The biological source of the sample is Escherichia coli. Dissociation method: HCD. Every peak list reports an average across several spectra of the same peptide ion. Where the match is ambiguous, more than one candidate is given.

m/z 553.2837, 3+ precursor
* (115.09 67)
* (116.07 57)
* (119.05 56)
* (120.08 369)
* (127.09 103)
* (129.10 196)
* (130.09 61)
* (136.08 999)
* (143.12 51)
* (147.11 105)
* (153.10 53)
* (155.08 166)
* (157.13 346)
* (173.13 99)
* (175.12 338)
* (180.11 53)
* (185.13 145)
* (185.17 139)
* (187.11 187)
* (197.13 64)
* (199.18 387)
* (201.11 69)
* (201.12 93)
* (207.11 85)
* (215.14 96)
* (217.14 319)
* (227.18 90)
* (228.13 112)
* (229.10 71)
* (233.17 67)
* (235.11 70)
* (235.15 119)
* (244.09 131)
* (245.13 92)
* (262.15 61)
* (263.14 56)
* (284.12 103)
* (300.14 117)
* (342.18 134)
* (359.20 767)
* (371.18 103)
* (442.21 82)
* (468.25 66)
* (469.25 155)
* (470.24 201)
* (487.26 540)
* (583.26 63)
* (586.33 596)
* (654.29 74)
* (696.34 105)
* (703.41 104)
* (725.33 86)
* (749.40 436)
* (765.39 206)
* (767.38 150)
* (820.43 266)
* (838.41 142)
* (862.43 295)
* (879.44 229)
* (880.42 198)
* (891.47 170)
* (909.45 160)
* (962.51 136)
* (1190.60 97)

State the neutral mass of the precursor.
Multiplying (m/z − 1.00728) by 3 gives a neutral mass of 1656.829 Da.

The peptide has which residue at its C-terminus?
R = arginine.

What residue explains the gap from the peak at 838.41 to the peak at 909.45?
The difference is 71.04, which corresponds to alanine (A), residue mass 71.04.

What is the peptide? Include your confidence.
ALGPEPMAAAYVQPSR [99%]

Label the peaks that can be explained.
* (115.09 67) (unassigned)
* (116.07 57) (unassigned)
* (119.05 56) (unassigned)
* (120.08 369) (unassigned)
* (127.09 103) (int(GP-CO))
* (129.10 196) (unassigned)
* (130.09 61) (unassigned)
* (136.08 999) (Y immonium)
* (143.12 51) (unassigned)
* (147.11 105) (unassigned)
* (153.10 53) (unassigned)
* (155.08 166) (int(GP))
* (157.13 346) (a2)
* (173.13 99) (unassigned)
* (175.12 338) (y1)
* (180.11 53) (y3^2)
* (185.13 145) (b2)
* (185.17 139) (unassigned)
* (187.11 187) (unassigned)
* (197.13 64) (unassigned)
* (199.18 387) (unassigned)
* (201.11 69) (int(PM-CO))
* (201.12 93) (unassigned)
* (207.11 85) (int(AY-CO))
* (215.14 96) (unassigned)
* (217.14 319) (unassigned)
* (227.18 90) (unassigned)
* (228.13 112) (int(VQ))
* (229.10 71) (int(PM))
* (233.17 67) (unassigned)
* (235.11 70) (int(AY))
* (235.15 119) (int(YV-CO))
* (244.09 131) (unassigned)
* (245.13 92) (unassigned)
* (262.15 61) (y2)
* (263.14 56) (int(YV))
* (284.12 103) (int(GPE))
* (300.14 117) (int(PMA))
* (342.18 134) (y3-NH3)
* (359.20 767) (y3)
* (371.18 103) (int(PMAA))
* (442.21 82) (int(PMAAA))
* (468.25 66) (b5)
* (469.25 155) (y4-H2O)
* (470.24 201) (y4-NH3)
* (487.26 540) (y4)
* (583.26 63) (unassigned)
* (586.33 596) (y5)
* (654.29 74) (unassigned)
* (696.34 105) (b7)
* (703.41 104) (unassigned)
* (725.33 86) (unassigned)
* (749.40 436) (y6)
* (765.39 206) (unassigned)
* (767.38 150) (b8)
* (820.43 266) (y7)
* (838.41 142) (b9)
* (862.43 295) (unassigned)
* (879.44 229) (unassigned)
* (880.42 198) (unassigned)
* (891.47 170) (y8)
* (909.45 160) (b10)
* (962.51 136) (y9)
* (1190.60 97) (y11)

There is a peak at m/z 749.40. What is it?
The ion observed at m/z 749.40 is y6. It represents the last 6 residues (YVQPSR), charge 1+.

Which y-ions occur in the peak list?
y1, y2, y3, y4, y5, y6, y7, y8, y9 and y11.

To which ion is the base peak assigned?
For m/z 136.08, the assignment is Y immonium: the immonium ion of tyrosine.